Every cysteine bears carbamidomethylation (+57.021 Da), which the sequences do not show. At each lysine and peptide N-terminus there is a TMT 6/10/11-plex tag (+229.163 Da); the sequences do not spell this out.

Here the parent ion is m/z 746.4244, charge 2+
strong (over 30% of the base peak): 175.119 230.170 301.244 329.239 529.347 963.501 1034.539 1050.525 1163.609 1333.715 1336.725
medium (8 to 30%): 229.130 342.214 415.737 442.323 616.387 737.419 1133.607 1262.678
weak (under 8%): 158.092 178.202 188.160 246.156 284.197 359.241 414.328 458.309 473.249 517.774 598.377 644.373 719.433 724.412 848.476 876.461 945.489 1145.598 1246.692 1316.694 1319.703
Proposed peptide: VLSSMTDAVLAR (high)
Mods: only the fixed ones
Calculated monoisotopic mass: 1490.8330 Da
Error: +0.9 ppm
Cleavages seen: 9 of 11
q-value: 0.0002
From protein: Ornithine transcarbamylase, mitochondrial (Otc, P11725)
Protein positions: 130-141
Protein's organism: Mus musculus
Measured neutral mass: 1490.834 Da
Order not shown by the fragments: M5-T6
Ions assigned: 175.12 y1; 246.16 y2; 359.24 y3; 458.31 y4; 644.37 y6; 876.46 y8; 1050.53 y10; 1163.61 y11; 329.24 b1; 442.32 b2; 616.39 b4; 848.48 b6; 963.50 b7; 1034.54 b8; 1133.61 b9; 1246.69 b10; 158.09 y1-NH3; 229.13 y2-NH3; 342.21 y3-NH3; 473.25 y9-H2O^2; 1145.60 y11-H2O; 598.38 b4-H2O; 945.49 b7-H2O; 301.24 a1; 414.33 a2; 737.42 p-H2O^2; 284.20 int. AVL; 230.17 intact tag

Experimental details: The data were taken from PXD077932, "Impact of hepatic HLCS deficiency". Biological source: Mus musculus. Conditions of this sample: run type: fraction series; material: liver; genotype: Hlcs floxed; time: 24 h fasted; tmt mix: eGFP-injected control and iCre-injected Hlcs liver knockout; fraction: 10. The proteins had been digested by trypsin. Instrument: Orbitrap Fusion Lumos (fragmentation by HCD).